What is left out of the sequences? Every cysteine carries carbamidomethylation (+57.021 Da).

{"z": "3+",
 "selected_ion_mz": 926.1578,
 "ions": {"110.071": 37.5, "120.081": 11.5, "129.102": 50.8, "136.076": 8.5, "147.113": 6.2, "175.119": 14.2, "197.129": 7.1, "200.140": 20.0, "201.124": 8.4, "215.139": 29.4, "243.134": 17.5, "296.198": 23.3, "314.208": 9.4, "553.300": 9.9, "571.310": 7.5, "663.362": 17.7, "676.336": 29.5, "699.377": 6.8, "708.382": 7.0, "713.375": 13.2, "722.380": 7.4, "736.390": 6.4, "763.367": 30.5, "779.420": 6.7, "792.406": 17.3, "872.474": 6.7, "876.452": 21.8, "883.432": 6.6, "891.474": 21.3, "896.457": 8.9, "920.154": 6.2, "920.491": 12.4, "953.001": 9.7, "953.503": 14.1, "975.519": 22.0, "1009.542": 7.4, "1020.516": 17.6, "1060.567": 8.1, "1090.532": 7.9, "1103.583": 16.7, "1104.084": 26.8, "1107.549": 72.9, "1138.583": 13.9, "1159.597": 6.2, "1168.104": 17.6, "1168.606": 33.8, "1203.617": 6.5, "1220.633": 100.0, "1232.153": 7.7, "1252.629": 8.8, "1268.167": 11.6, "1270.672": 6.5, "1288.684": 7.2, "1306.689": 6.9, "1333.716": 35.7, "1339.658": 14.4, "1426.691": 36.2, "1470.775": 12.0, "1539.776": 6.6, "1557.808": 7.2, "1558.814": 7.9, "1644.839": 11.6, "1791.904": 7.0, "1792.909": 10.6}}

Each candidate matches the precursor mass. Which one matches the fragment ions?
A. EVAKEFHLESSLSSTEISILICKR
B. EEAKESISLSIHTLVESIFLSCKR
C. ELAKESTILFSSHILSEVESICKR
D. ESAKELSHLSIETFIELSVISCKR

Option C, ELAKESTILFSSHILSEVESICKR. Matched b and y ions by option: 1 for A, 3 for B, 23 for C and 4 for D.

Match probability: 0.99
Identified fragments:
y1 175.119
y5 663.362
y6 792.406
y7 891.474
y8 1020.516
y9 1107.549
y10 1220.633
y11 1333.716
y12 1470.775
y13 1557.808
y14 1644.839
y15 1791.904
y15^2 896.457
y16^2 953.001
y17^2 1009.542
y19^2 1103.583
y20^2 1168.104
y21^2 1232.153
b2 243.134
b5 571.310
b8 872.474
b12 1306.689
b13^2 722.380
y10-NH3 1203.617
y20-NH3^2 1159.597
b5-H2O 553.300
b12-H2O 1288.684
b13-H2O^2 713.375
a2 215.139
precursor-H2O^3 920.154
precursor-NH3^3 920.491
AK internal 200.140
LS internal 201.124
ILS-H2O internal 296.198
ILS internal 314.208
immonium H 110.071
immonium F 120.081
y16^2+i 953.503
y19^2+i 1104.084
y20^2+i 1168.606
y13+i 1558.814
y15+i 1792.909